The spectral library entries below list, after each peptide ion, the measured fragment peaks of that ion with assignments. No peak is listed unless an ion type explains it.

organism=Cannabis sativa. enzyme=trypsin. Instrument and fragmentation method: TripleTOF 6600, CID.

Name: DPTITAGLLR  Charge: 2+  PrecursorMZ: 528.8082
171.112 ... 1 int GL
175.119 ... 5 y1
181.099 ... 1 int PT-H2O
185.091 ... 13 a2
187.144 ... 6 int TI-CO
195.075 ... 2 b2-H2O
197.129 ... 1 int TI-H2O
199.107 ... 2 int PT
213.086 ... 9 b2
215.137 ... 2 int TI
230.113 ... 1 int TAG
271.177 ... 1 y2-NH3
288.199 ... 1 y2
296.124 ... 26 b3-H2O
314.134 ... 21 b3
399.225 ... 2 a4
401.287 ... 1 y3
409.206 ... 9 b4-H2O
413.759 ... 8 y8-H2O++
427.219 ... 2 b4
458.309 ... 14 y4
471.293 ... 3 y9++
519.799 ... 1 precursor-H2O++
581.290 ... 1 b6-H2O
612.382 ... 1 y6-H2O
613.364 ... 1 y6-NH3
630.392 ... 100 y6
743.477 ... 29 y7
826.517 ... 1 y8-H2O
844.524 ... 28 y8
P(correct): 99%